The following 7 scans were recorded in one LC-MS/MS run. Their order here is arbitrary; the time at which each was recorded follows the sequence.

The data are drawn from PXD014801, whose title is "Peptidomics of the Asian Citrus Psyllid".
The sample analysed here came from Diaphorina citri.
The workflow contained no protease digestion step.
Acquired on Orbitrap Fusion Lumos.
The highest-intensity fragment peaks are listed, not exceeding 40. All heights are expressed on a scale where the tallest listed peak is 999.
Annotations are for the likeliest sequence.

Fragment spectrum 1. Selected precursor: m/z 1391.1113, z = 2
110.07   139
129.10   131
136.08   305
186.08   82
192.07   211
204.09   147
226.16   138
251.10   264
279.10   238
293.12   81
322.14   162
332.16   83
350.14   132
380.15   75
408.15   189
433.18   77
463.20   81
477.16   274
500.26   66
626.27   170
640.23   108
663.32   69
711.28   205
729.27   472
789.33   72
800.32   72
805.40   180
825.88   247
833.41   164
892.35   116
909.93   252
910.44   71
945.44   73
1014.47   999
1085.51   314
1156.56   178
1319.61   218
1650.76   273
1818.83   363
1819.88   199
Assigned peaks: 463.20 is y4, 626.27 is y5 +Y, 789.33 is y6 +Y, 1014.47 is y8 +PK, 1085.51 is y9 +A, 1156.56 is y10 +A, 1319.61 is y11 +Y, 1650.76 is y14 +PYA, 825.88 is y14++, 1818.83 is y16 +PA, 909.93 is y16++, 945.44 is y17++ +A, 279.10 is b2 +DY, 408.15 is b3 +E, 729.27 is b6 +SYA, 892.35 is b7 +Y, 477.16 is b4-H2O, 640.23 is b5-H2O, 711.28 is b6-H2O, 251.10 is a2, 380.15 is a3, 226.16 is internal-PK, 293.12 is internal-YE, 322.14 is internal-SYA, 332.16 is internal-YAP, 663.32 is internal-PAPYAY, 110.07 is immonium H, 136.08 is immonium Y
ID: DYESYAYAPAPYAYAAPKYYGSHY 99%
Elution time: 36.8 minutes

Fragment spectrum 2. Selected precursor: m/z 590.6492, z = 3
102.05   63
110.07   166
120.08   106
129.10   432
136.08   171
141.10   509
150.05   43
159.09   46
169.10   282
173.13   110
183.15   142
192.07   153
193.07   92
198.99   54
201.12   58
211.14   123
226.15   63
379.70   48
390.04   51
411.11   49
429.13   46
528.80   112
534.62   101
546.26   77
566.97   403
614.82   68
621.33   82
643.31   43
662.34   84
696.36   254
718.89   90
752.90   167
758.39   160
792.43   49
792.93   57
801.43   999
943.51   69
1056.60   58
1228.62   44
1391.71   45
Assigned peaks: 621.33 is y5, 758.39 is y6 +H, 379.70 is y6++, 943.51 is y8 +GK, 1056.60 is y9 +L, 528.80 is y9++, 614.82 is y11++ +GD, 1391.71 is y12 +Y, 696.36 is y12++, 752.90 is y13++ +L, 801.43 is y14++ +P, 534.62 is y14+++, 566.97 is y15+++ +P, 169.10 is b2 +AP, 792.43 is y14-H2O++, 141.10 is a2, 183.15 is internal-PL-CO, 211.14 is internal-PL, 546.26 is internal-PLYGD, 643.31 is internal-PPLYGD, 110.07 is immonium H, 120.08 is immonium F, 136.08 is immonium Y, 792.93 is y14-H2O++ 13C
ID: APPLYGDLGKHARDLF 99%
Elution time: 39.0 minutes

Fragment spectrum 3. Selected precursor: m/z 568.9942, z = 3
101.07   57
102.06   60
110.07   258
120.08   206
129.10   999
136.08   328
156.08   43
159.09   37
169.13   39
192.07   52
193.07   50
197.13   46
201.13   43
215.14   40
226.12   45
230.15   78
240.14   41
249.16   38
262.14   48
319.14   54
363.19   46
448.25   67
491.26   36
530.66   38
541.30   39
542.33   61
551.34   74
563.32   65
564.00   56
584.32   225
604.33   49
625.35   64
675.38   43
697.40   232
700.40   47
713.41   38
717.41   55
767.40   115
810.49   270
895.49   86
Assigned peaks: 262.14 is y2 +KD, 363.19 is y3 +T, 604.33 is y5 +IQ, 767.40 is y6 +Y, 895.49 is y7 +K, 448.25 is y7++, 584.32 is b5, 697.40 is b6 +L, 810.49 is b7 +I, 542.33 is b9-H2O++, 713.41 is b12-H2O++, 563.32 is p-NH3+++, 101.07 is immonium Q, 136.08 is immonium Y
ID: NRVVDLIKYIQTKD 99%
Elution time: 40.8 minutes

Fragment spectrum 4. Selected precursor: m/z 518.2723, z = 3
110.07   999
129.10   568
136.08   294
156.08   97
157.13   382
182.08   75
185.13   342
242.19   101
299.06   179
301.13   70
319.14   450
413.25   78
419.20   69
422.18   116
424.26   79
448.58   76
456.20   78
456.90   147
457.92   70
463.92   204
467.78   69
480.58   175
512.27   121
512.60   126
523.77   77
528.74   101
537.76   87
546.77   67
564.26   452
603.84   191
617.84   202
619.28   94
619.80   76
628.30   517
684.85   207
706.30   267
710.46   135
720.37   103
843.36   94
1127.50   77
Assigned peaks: 182.08 is y1 +Y, 319.14 is y2 +H, 456.20 is y3 +H, 706.30 is y5 +SY, 843.36 is y6 +H, 422.18 is y6++, 528.74 is y9++ +AAA, 1127.50 is y10 +A, 564.26 is y10++, 628.30 is y11++ +K, 419.20 is y11+++, 684.85 is y12++ +I, 456.90 is y12+++, 720.37 is y13++ +A, 480.58 is y13+++, 185.13 is b2 +LA, 710.46 is b8, 424.26 is b9++ +H, 467.78 is b10++ +S, 617.84 is b12++ +YH, 301.13 is y2-H2O, 619.80 is y11-NH3++, 157.13 is a2, 512.27 is p-H2O+++, 242.19 is internal-IK, 110.07 is immonium H, 136.08 is immonium Y, 512.60 is p-H2O+++ 13C
ID: LAIKAAAAHSYHHY 99%
Elution time: 23.3 minutes

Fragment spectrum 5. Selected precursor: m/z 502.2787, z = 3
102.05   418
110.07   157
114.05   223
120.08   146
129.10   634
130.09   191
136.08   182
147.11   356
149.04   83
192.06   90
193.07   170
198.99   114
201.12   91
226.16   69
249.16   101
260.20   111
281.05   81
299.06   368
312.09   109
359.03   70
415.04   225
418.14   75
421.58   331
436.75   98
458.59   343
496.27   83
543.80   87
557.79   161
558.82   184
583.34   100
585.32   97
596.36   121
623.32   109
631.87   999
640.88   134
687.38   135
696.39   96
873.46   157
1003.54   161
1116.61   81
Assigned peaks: 147.11 is y1 +K, 260.20 is y2 +I, 583.34 is y9++, 631.87 is y10++ +P, 421.58 is y10+++, 696.39 is y11++ +E, 114.05 is b1 +[+42.0106]-A, 557.79 is b9++, 623.32 is b10++ +M, 129.10 is y1-H2O, 130.09 is y1-NH3, 687.38 is y11-H2O++, 496.27 is p-H2O+++, 102.05 is immonium E, 120.08 is immonium F
ID: [+42.0106]-AEPKERTFLMIK 99%
Elution time: 35.6 minutes

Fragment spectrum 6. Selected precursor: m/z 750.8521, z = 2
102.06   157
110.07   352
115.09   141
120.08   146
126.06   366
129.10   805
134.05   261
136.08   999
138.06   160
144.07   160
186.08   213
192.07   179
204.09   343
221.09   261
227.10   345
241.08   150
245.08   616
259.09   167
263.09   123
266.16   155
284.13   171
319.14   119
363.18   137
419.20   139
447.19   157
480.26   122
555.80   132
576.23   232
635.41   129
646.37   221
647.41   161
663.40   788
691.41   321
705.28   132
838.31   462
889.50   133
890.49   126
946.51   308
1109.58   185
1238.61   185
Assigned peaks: 134.05 is y1 +D, 263.09 is y2 +E, 838.31 is y7, 266.16 is b2 +KH, 663.40 is b6, 889.50 is b8 +PE, 946.51 is b9 +G, 1109.58 is b10 +Y, 1238.61 is b11 +E, 245.08 is y2-H2O, 646.37 is b6-NH3, 635.41 is a6, 221.09 is internal-GY, 227.10 is internal-PE, 241.08 is internal-EE-H2O, 259.09 is internal-EE, 284.13 is internal-PEG, 447.19 is internal-PEGY, 576.23 is internal-PEGYE, 705.28 is internal-PEGYEE, 102.06 is immonium E, 110.07 is immonium H, 136.08 is immonium Y
ID: KHVNALPEGYEED 99%
Elution time: 24.7 minutes

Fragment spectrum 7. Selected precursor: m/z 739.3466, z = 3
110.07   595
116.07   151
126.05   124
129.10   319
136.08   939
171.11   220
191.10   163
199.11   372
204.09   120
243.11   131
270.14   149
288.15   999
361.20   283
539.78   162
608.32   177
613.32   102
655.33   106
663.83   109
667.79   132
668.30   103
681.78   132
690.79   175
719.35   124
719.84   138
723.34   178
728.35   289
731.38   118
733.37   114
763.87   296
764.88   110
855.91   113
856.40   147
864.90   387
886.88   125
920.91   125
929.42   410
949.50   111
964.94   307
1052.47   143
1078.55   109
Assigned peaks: 191.10 is y2 +TA, 288.15 is y3 +P, 243.11 is b2 +NQ, 949.50 is b8, 1078.55 is b9 +E, 539.78 is b9++, 613.32 is b10++ +F, 663.83 is b11++ +T, 728.35 is b12++ +E, 763.87 is b13++ +A, 864.90 is b15++ +SD, 929.42 is b16++ +E, 964.94 is b17++ +A, 270.14 is y3-H2O, 719.35 is b12-H2O++, 719.84 is b12-NH3++, 855.91 is b15-H2O++, 856.40 is b15-NH3++, 920.91 is b16-NH3++, 171.11 is internal-PT-CO, 199.11 is internal-PT, 110.07 is immonium H
ID: NQIVRNSHEFTEASDEAPTA 99%
Elution time: 26.3 minutes